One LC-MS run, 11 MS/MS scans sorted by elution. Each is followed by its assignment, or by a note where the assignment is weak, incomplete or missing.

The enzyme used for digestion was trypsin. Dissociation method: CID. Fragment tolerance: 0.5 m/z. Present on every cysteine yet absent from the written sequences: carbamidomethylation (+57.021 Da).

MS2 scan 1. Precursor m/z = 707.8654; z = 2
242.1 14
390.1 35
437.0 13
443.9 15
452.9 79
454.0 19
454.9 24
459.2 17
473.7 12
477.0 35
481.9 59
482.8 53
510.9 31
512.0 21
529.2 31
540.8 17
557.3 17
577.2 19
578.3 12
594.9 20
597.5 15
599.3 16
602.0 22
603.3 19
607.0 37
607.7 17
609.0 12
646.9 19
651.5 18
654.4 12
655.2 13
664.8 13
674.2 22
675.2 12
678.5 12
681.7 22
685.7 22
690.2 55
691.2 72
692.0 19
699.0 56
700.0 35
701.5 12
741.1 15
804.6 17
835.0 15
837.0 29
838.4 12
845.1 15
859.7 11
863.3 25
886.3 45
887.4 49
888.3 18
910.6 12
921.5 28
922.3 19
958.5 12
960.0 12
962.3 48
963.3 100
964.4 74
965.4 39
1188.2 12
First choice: KVEATPPDGMELK
Reliability: 90%
What each peak is:
- 242.1: y2-H2O
- 443.9: y8++
- 529.2: b5
- 577.2: y5
- 699.0: precursor-H2O++
- 838.4: b8
- 886.3: y8

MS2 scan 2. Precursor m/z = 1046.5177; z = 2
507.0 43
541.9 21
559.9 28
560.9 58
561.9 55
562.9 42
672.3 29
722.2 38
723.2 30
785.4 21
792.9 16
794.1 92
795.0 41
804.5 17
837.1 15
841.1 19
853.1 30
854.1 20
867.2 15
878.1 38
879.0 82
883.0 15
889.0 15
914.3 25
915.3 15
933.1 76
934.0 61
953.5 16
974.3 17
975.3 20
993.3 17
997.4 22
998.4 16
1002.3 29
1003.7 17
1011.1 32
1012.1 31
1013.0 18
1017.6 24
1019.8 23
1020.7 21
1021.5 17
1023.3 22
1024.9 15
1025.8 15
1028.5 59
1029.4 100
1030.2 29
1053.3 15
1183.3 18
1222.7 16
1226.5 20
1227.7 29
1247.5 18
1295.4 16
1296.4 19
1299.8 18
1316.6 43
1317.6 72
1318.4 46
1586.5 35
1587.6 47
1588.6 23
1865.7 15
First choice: VKPSNAAELESLMGPEEYK
Reliability: 90%
What each peak is:
- 722.2: y6
- 841.1: y15++
- 933.1: y17++
- 997.4: y18++
- 1053.3: y9
- 1222.7: b12-NH3
- 1295.4: y11

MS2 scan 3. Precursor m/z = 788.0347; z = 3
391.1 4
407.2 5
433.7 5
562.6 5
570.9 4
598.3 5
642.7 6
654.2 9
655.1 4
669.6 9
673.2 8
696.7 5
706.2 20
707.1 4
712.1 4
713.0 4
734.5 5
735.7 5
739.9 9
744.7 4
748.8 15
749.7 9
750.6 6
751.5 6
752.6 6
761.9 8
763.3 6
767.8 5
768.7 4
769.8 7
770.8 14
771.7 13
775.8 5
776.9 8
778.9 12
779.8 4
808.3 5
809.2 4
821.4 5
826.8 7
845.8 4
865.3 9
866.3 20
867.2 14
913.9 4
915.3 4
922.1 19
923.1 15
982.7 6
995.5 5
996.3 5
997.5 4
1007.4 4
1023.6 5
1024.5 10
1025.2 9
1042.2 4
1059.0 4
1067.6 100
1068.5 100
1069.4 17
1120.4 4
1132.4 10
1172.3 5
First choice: VESGFLDLYTDKQPDCPYSK
Reliability: 99%
What each peak is:
- 654.2: y5
- 655.1: y5 M+1
- 669.6: y11++
- 739.9: b13-H2O++
- 748.8: b13++
- 865.3: y14++
- 866.3: y7
- 867.2: y7 M+1
- 922.1: y15++
- 995.5: y16++
- 1024.5: b9
- 1067.6: y18++
- 1132.4: y19++

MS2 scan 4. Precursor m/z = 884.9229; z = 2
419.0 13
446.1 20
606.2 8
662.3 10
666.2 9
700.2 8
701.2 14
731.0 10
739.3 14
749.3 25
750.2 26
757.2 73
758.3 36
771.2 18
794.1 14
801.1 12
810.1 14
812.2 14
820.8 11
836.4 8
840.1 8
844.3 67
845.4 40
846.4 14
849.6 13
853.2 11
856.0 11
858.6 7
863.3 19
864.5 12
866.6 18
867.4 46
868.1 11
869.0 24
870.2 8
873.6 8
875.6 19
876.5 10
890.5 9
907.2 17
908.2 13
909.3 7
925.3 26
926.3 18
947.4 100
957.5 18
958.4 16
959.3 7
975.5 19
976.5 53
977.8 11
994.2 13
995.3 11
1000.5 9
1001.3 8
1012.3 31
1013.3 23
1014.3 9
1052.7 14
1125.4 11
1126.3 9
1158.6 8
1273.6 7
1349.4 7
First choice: EYFEDQLSPTIEAAR
Reliability: 90%
What each peak is:
- 446.1: y4
- 666.2: b5-H2O
- 739.3: y7-H2O or y13++
- 757.2: y7
- 758.3: y7 M+1
- 794.1: b6-H2O
- 812.2: b6
- 844.3: y8
- 845.4: y8 M+1
- 925.3: b7
- 926.3: b7 M+1
- 957.5: y9
- 994.2: b8-H2O
- 1012.3: b8
- 1013.3: b8 M+1

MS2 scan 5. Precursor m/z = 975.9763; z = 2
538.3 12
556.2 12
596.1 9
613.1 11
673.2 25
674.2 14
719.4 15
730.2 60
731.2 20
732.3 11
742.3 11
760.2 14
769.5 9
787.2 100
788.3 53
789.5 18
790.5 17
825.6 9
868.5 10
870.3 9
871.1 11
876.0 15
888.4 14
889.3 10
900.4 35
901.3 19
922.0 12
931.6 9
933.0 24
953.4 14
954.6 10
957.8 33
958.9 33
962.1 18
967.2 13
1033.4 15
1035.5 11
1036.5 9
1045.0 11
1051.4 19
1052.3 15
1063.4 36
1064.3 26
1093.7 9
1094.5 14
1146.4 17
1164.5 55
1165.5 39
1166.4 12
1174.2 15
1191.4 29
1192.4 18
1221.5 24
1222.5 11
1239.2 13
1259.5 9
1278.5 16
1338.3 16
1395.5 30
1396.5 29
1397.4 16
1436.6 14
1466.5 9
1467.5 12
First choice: ELELAGFQYLGGPEDGQK
Reliability: 99%
What each peak is:
- 538.3: b5-H2O
- 556.2: b5
- 613.1: b6
- 673.2: y6
- 674.2: y6 M+1
- 730.2: y7
- 731.2: y7 M+1
- 742.3: b7-H2O
- 760.2: b7
- 787.2: y8
- 788.3: y8 M+1
- 870.3: b8-H2O
- 888.4: b8
- 889.3: b8 M+1
- 900.4: y9
- 901.3: y9 M+1
- 1033.4: b9-H2O
- 1051.4: b9
- 1052.3: b9 M+1
- 1063.4: y10
- 1064.3: y10 M+1
- 1146.4: b10-H2O
- 1164.5: b10
- 1165.5: b10 M+1
- 1191.4: y11
- 1192.4: y11 M+1
- 1221.5: b11
- 1222.5: b11 M+1
- 1278.5: b12
- 1395.5: y13
- 1396.5: y13 M+1
- 1466.5: y14

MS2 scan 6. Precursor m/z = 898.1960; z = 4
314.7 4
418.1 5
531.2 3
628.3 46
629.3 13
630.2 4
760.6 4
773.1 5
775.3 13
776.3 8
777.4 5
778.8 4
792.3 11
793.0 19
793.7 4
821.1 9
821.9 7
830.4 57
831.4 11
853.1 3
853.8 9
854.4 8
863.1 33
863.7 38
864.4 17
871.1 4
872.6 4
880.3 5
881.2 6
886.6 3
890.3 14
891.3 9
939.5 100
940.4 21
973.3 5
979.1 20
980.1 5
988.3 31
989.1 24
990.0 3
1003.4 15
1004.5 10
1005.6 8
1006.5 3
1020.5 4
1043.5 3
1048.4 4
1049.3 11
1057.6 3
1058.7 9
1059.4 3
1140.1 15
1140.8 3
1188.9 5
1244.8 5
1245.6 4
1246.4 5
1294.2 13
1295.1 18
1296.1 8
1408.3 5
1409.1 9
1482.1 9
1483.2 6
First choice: FGEIGAVMVENEHHQEMHLADIVLDFPLGSVR
Reliability: 90%
What each peak is:
- 314.7: y6++
- 418.1: y4
- 531.2: y5
- 628.3: y6
- 629.3: y6 M+1
- 775.3: y7
- 776.3: y7 M+1
- 792.3: b21+++
- 830.4: b22+++
- 853.1: y22+++
- 863.1: b23+++
- 890.3: y8
- 891.3: y8 M+1
- 939.5: b25+++
- 988.3: b26+++
- 1003.4: y9
- 1004.5: y9 M+1
- 1244.8: b22++
- 1294.2: b23++
- 1408.3: b25++
- 1482.1: b26++

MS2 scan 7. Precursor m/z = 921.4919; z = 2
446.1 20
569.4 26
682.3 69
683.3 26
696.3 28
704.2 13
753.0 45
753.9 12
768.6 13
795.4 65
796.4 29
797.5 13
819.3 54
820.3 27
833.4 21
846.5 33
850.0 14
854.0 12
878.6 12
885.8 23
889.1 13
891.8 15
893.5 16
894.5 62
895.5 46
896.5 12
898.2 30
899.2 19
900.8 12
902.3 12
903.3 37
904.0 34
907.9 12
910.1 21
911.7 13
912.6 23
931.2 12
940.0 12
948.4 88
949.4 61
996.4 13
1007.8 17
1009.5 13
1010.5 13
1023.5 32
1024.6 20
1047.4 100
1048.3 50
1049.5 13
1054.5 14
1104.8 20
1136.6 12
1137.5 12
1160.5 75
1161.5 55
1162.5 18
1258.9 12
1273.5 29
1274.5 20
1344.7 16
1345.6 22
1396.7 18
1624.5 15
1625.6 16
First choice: VGEVIAILVEDEEDIAK
Reliability: 99%
What each peak is:
- 446.1: y4
- 569.4: b6
- 682.3: b7
- 683.3: b7 M+1
- 704.2: y6
- 795.4: b8
- 796.4: b8 M+1
- 819.3: y7
- 820.3: y7 M+1
- 894.5: b9
- 912.6: precursor-H2O++
- 948.4: y8
- 949.4: y8 M+1
- 1023.5: b10
- 1024.6: b10 M+1
- 1047.4: y9
- 1048.3: y9 M+1
- 1160.5: y10
- 1161.5: y10 M+1
- 1273.5: y11
- 1274.5: y11 M+1
- 1344.7: y12
- 1396.7: b13

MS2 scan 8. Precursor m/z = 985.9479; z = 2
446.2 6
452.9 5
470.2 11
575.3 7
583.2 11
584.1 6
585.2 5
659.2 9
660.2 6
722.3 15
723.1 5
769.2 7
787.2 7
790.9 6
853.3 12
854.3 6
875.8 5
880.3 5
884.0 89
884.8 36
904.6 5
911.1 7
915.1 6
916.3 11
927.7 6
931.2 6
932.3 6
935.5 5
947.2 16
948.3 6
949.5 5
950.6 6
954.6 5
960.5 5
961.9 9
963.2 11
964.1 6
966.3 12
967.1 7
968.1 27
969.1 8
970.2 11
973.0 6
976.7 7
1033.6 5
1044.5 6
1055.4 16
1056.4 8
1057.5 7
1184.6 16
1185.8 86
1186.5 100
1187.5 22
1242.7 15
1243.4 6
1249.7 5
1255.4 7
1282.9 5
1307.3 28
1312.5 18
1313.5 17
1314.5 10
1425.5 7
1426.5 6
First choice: GFPDELGAEAMMFEALDK
Reliability: 99%
What each peak is:
- 446.2: y4
- 575.3: y5
- 659.2: b6
- 722.3: y6
- 723.1: y6 M+1
- 769.2: b8-H2O
- 787.2: b8
- 853.3: y7
- 854.3: y7 M+1
- 884.0: y16++
- 916.3: b9
- 1055.4: y9
- 1056.4: y9 M+1
- 1184.6: y10
- 1255.4: y11
- 1312.5: y12
- 1313.5: y12 M+1

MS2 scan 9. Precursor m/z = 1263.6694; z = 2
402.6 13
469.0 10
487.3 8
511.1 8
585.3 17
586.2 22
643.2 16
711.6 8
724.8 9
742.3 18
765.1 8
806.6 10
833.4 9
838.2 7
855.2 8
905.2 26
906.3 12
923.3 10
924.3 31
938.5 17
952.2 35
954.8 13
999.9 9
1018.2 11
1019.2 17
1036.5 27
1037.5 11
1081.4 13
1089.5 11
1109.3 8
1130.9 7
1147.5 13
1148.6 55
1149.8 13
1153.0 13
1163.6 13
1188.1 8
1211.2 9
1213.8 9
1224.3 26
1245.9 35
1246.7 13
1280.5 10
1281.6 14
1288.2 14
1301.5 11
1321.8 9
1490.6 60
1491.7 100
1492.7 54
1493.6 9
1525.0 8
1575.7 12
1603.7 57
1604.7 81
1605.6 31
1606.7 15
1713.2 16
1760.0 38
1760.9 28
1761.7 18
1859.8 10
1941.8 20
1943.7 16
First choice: YSVCSAVGVLPLSLQYGFPIVEK
Reliability: 90%
What each peak is:
- 585.3: y5
- 905.2: b9-H2O
- 906.3: b9-H2O M+1
- 923.3: b9
- 952.2: y8
- 1018.2: b10-H2O
- 1036.5: b10
- 1037.5: b10 M+1
- 1246.7: b12
- 1280.5: y11
- 1490.6: y13
- 1603.7: y14
- 1760.0: y16
- 1760.9: y16 M+1
- 1941.8: b18

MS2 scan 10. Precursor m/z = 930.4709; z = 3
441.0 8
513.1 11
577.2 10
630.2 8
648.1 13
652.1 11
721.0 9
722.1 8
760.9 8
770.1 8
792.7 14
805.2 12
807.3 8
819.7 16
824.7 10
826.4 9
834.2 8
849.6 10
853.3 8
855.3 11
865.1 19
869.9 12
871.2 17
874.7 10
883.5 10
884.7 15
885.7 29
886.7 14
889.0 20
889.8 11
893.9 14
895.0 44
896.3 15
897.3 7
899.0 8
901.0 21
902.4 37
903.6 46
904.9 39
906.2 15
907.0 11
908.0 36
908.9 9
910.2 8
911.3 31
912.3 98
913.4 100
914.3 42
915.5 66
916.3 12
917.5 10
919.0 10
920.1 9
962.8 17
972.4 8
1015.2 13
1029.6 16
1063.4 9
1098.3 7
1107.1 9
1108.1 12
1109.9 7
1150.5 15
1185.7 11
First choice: NANLQGVELTADDVASAVLFLASDEAR
Reliability: 60%
What each peak is:
- 577.2: y5
- 648.1: y6
- 721.0: b14++
- 826.4: b8
- 1015.2: b20++
- 1098.3: b22-H2O++
- 1107.1: b22++

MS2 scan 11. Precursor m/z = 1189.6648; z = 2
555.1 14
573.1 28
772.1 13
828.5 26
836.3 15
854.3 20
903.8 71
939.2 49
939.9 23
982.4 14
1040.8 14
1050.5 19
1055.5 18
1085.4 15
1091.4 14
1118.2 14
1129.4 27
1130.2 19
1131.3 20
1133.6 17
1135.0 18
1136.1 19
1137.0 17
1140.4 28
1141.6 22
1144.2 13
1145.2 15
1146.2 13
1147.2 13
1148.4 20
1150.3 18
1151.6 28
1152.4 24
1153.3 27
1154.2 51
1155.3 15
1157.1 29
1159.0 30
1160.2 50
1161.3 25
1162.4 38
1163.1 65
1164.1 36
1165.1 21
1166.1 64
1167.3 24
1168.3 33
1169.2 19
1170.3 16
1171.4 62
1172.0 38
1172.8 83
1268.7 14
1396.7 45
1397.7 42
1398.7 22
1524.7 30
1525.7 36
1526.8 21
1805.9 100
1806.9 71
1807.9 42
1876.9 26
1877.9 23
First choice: DADSIAPAIQGADVLIILTSAVPK
Reliability: 90%
What each peak is:
- 555.1: b6-H2O
- 573.1: b6
- 828.5: y8
- 836.3: b9-H2O
- 854.3: b9
- 903.8: y18++
- 939.2: y19++
- 982.4: b10
- 1268.7: y12
- 1396.7: y14
- 1397.7: y14 M+1
- 1524.7: y15
- 1805.9: y18
- 1806.9: y18 M+1
- 1876.9: y19